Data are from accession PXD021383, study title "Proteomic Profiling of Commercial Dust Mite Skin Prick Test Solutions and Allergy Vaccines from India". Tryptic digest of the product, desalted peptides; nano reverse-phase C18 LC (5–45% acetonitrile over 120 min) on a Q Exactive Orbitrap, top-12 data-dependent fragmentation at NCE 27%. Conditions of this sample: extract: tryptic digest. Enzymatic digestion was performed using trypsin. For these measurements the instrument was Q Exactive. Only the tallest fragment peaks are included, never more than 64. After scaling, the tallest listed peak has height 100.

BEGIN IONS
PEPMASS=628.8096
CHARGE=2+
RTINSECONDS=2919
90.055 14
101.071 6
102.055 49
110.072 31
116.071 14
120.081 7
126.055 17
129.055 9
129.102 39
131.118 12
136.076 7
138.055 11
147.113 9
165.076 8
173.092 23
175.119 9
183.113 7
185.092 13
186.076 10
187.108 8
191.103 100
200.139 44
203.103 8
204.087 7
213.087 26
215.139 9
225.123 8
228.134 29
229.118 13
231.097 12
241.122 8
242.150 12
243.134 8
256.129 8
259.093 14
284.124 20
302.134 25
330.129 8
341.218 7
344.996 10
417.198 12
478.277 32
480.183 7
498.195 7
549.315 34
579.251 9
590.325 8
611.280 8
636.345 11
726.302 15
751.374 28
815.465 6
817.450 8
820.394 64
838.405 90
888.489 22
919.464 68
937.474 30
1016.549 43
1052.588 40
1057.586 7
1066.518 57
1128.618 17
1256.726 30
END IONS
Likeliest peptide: NIIHGSDSIETA
Match confidence: firm
Also possible: n/a
Modifications: none
Calculated mass: 1255.6044 Da
Error: +0.2 ppm
Matched intensity: 38%
Neutral mass: 1255.605 Da
Peptide ends: one end was not made by the enzyme
Order taken from the database: N1-I2, G5-I9
Fragment annotation:
- 90.055: y_1
- 191.103: y_2
- 228.134: b_2
- 341.218: b_3
- 478.277: b_4
- 937.474: b_9
- 1066.518: b_10
- 173.092: y_2-H2O
- 302.134: y_3-H2O
- 919.464: b_9-H2O
- 200.139: a_2
- 102.055: imm(E)
- 110.072: imm(H)